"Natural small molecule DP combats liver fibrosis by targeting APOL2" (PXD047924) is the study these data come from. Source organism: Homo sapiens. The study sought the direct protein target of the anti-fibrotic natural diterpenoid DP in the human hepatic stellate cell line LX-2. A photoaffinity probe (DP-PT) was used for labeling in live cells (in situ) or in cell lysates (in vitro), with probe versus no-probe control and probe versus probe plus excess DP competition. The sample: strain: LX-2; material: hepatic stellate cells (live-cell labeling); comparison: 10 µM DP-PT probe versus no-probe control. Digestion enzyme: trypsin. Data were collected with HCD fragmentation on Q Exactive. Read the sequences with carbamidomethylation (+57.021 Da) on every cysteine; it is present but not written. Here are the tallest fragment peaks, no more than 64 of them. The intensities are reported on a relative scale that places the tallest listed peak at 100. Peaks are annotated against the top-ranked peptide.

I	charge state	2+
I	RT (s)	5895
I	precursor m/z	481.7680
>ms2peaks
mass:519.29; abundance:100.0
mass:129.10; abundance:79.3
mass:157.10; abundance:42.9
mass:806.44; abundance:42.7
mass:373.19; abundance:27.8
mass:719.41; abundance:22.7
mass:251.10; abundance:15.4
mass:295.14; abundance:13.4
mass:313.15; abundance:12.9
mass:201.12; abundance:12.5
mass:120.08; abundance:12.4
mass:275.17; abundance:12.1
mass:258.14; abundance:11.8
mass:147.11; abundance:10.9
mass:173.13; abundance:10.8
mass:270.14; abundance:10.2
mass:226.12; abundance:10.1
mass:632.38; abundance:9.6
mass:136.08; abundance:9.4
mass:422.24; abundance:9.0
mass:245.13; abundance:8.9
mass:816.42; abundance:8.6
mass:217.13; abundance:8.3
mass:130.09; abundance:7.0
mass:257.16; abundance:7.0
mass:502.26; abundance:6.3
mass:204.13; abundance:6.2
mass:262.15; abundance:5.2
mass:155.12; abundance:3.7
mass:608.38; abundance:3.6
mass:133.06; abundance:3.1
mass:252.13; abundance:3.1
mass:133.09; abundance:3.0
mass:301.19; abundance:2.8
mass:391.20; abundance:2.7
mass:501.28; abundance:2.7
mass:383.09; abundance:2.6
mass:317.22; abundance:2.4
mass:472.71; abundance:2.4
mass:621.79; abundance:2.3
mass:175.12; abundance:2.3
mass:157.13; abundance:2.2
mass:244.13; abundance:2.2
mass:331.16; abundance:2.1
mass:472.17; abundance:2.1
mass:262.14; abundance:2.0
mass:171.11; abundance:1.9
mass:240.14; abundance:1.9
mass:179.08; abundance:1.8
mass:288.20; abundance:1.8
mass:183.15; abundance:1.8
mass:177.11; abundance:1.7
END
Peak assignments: y1 +K (147.11) | y2 +Q (275.17) | y3 +F (422.24) | y4 +P (519.29) | y5 +L (632.38) | y6 +S (719.41) | y7 +S (806.44) | b1 +[+43.0058]-L (157.10) | b2 +S (244.13) | b3 +S (331.16) | b7 (816.42) | y1-NH3 (130.09) | y2-H2O (257.16) | y2-NH3 (258.14) | y4-H2O (501.28) | y4-NH3 (502.26) | b2-H2O (226.12) | b3-H2O (313.15) | a1 (129.10) | int SL-CO (173.13) | int SL (201.12) | int PF-CO (217.13) | int PF (245.13) | int PFQ (373.19) | imm. F (120.08)
First choice: [+43.0058]-LSSLPFQK, high
Chemical formula: C44H71N11O13
Monoisotopic mass: 961.5233 Da
Precursor mass error: -1.9 ppm
Matched intensity: 81%
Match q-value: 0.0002
Protein match: Nuclear transport factor 2 (NUTF2, P61970)
Residues: 56-63
Organism: Homo sapiens
Residues whose order the peaks leave open: none